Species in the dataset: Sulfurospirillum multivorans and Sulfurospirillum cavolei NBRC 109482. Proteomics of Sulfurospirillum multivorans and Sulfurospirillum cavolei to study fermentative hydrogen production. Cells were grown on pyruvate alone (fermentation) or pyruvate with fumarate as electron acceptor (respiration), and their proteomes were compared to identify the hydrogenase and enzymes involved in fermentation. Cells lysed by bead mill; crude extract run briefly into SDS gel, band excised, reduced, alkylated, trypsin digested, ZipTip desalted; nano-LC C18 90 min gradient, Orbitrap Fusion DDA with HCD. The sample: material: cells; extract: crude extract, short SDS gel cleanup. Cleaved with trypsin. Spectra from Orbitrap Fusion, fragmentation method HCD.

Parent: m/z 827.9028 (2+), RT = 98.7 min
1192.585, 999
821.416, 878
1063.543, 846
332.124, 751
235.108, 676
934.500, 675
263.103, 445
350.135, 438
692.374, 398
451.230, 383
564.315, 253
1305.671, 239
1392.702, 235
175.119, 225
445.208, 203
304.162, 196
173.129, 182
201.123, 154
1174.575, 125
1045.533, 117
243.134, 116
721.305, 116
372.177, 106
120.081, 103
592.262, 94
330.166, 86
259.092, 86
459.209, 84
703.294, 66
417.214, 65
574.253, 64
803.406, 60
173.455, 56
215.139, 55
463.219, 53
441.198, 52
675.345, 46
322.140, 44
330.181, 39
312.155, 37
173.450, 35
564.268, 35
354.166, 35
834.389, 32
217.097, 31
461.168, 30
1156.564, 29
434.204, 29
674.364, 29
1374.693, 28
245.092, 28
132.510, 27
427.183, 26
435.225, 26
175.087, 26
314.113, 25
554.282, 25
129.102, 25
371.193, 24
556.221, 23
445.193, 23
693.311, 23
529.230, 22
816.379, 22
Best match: DFSLEEIEQLFER (99%)
Modified residues: none
Molecular formula: C74H111N17O26
Explained intensity: 95%
Bond coverage: 11 of 12
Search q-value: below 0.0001
Protein match: Aspartate carbamoyltransferase (pyrB, A0AA86AMS3)
Location: 9-21
Protein's organism: Sulfurospirillum multivorans
Order not fixed by the main ion series: D1-F2
Fragment assignments: imm(F) 120.081; internal SL-CO 173.129; y(1) 175.119; internal SL 201.123; internal LE-CO 215.139; a(2) 235.108; internal LE 243.134; b(2)-H2O 245.092; internal EE 259.092; b(2) 263.103; y(2) 304.162; internal SLE-H2O 312.155; a(3) 322.140; internal SLE 330.166; b(3)-H2O 332.124; b(3) 350.135; internal LEE-H2O 354.166; internal IEQ 371.193; internal LEE 372.177; y(3)-NH3 434.204; a(4) 435.225; b(4)-H2O 445.208; y(3) 451.230; internal SLEE 459.209; b(4) 463.219; a(5) 564.268; y(4) 564.315; b(5)-H2O 574.253; b(5) 592.262; y(5)-H2O 674.364; y(5)-NH3 675.345; y(5) 692.374; a(6) 693.311; b(6)-H2O 703.294; b(6) 721.305; y(6)-H2O 803.406; b(7)-H2O 816.379; y(6) 821.416; b(7) 834.389; y(7) 934.500; y(8)-H2O 1045.533; y(8) 1063.543; y(9)-H2O 1174.575; y(9) 1192.585; y(10) 1305.671; y(11)-H2O 1374.693; y(11) 1392.702